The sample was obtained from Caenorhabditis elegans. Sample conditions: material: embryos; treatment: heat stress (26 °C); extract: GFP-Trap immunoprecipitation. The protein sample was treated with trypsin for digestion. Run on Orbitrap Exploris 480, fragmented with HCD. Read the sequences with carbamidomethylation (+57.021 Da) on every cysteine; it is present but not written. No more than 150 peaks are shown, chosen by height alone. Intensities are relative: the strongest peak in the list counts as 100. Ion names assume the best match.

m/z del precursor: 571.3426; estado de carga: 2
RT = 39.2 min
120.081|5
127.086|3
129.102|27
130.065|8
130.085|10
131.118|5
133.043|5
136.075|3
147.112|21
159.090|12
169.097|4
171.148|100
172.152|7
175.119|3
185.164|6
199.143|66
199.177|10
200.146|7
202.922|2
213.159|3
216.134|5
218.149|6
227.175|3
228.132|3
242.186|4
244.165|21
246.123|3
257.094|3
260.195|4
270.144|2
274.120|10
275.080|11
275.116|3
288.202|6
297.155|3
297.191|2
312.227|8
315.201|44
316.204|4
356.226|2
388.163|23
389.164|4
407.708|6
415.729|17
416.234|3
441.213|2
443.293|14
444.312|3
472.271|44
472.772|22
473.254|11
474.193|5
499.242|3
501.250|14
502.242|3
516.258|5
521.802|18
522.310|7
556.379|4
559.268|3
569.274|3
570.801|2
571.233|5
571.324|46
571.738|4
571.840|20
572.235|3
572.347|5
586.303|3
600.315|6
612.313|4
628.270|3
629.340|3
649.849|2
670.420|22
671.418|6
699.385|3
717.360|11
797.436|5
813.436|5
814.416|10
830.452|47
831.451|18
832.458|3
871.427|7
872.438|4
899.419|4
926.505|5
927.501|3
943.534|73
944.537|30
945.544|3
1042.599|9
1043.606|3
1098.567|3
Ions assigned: 171.15 a2 | 943.53 y8 | 199.14 b2 | 830.45 y7 | 472.27 y8++ | 315.20 y3 | 944.54 y8 iso1 | 129.10 y1-H2O | 388.16 int(LCN) | 670.42 y6 | 472.77 y8++ iso1 | 147.11 y1 | 521.80 y9++ | 831.45 y7 iso1 | 415.73 y7++ | 501.25 int(LCNL) | 443.29 y4 | 275.08 int(CN) | 274.12 int(LC) | 130.09 y1-NH3 | 1042.60 y9 | 312.23 b3 | 200.15 b2 iso1 | 172.15 a2 iso1 | 185.16 int(VL-CO) | 218.15 y2 | 671.42 y6 iso1 | 133.04 Imm-C(cam) | 926.51 y8-NH3 | 516.26 int(CNLK) | 556.38 y5 | 242.19 int(LK) | 316.20 y3 iso1 | 169.10 int(PA) | 389.16 int(LCN) iso1 | 213.16 int(VL) | 416.23 y7++ iso1 | 699.39 b6 | 832.46 y7 iso2 | 945.54 y8 iso2 | 569.27 b5-NH3 | 586.30 b5 | 228.13 int(NL) | 1043.61 y9 iso1 | 927.50 y8-NH3 iso1 | 297.19 y3-H2O | 356.23 int(NLK)
First choice: VVLCNLKPAK (prob. 0.99)
Modifications: only the fixed ones | Elemental formula: C51H92N14O13S | Error: +1.5 ppm | Observed mass: 1140.671 Da | Cleavage: one end was not made by the enzyme | Residues the ladder does not order: none